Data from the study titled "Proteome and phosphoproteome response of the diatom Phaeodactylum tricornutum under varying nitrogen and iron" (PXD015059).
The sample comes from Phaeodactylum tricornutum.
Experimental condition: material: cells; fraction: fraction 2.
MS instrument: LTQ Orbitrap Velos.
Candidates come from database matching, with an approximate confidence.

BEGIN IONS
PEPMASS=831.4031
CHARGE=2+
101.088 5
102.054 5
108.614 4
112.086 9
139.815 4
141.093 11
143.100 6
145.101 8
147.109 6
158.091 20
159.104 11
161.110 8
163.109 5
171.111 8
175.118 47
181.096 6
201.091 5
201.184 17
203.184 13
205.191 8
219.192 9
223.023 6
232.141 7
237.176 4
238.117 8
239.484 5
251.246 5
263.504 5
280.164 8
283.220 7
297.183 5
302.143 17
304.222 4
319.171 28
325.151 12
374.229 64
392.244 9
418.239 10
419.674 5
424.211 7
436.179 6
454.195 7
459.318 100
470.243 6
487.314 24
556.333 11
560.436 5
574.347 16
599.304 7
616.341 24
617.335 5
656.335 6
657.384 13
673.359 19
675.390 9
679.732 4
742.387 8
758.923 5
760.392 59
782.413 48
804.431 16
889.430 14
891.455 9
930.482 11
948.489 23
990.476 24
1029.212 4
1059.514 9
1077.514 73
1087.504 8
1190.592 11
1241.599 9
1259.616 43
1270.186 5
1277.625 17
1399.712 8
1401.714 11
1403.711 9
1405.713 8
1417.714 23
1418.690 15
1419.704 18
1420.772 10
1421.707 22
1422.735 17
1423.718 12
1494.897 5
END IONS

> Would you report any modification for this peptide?
Yes, the peptide is modified: an iTRAQ 8-plex tag on the N-terminus and phosphorylation on S1.

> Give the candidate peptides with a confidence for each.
{"[iTRAQ8plex]-S[Phospho]ISTESGPTVSGR": 0.98}

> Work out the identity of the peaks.
102.054 = Imm-E | 112.086 = Imm-R-NH3 | 158.091 = y1-NH3 | 175.118 = y1 | 232.141 = y2 | 302.143 = y3-NH3 | 319.171 = y3 | 418.239 = y4 | 487.314 = b2-H3PO4 | 574.347 = b3-H3PO4 | 616.341 = y6 | 617.335 = y6 13C | 656.335 = y7-NH3 | 673.359 = y7 | 675.390 = b4-H3PO4 | 742.387 = y8-H2O | 760.392 = y8 | 782.413 = p-H3PO4++ | 804.431 = b5-H3PO4 | 889.430 = y9 | 948.489 = b7-H3PO4 | 990.476 = y10 | 1059.514 = y11-H2O | 1077.514 = y11 | 1190.592 = y12

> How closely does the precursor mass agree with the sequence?
Expected m/z 831.4061; deviation -3.6 ppm.

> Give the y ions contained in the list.
y1, y2, y3, y4, y6, y7, y8, y9, y10, y11 and y12.

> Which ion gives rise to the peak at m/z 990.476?
m/z 990.476 corresponds to y10, i.e. the last 10 residues (TESGPTVSGR), charge 1+.